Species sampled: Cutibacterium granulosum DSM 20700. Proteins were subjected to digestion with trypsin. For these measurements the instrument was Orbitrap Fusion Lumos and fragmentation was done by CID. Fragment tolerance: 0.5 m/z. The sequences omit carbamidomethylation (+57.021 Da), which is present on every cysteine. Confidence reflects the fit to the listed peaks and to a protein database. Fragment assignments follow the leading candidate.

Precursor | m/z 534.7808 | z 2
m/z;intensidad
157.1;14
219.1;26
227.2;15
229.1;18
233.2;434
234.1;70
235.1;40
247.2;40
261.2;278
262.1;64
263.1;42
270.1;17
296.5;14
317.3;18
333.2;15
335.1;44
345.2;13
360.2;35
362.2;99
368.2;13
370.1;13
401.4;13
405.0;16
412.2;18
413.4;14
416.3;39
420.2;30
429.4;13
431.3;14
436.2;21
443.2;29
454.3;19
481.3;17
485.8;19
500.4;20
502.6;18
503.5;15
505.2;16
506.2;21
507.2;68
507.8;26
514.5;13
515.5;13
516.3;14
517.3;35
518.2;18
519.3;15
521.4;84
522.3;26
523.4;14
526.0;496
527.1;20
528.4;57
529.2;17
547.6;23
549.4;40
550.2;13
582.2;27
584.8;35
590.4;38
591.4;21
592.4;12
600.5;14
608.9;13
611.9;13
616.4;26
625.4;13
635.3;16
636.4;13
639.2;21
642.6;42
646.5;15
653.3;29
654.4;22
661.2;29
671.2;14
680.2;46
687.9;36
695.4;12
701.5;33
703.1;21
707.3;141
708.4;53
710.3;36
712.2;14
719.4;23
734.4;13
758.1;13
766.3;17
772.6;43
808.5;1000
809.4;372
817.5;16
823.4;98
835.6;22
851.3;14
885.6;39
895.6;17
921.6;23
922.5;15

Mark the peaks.
y2 234.1 | y3 335.1 | y4 521.4 | y5 707.3 | y6 808.5 | y7 921.6 | b2 261.2 | b3 362.2 | a2 233.2 | p-H2O++ 526.0 | y4 iso1 522.3 | y5 iso1 708.4 | y6 iso1 809.4

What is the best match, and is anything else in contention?
FITWWTSK - 99%

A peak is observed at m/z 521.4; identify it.
Ion y4 is the peak at m/z 521.4: the last 4 residues (WTSK), charge 1+.

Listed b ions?
b2 and b3.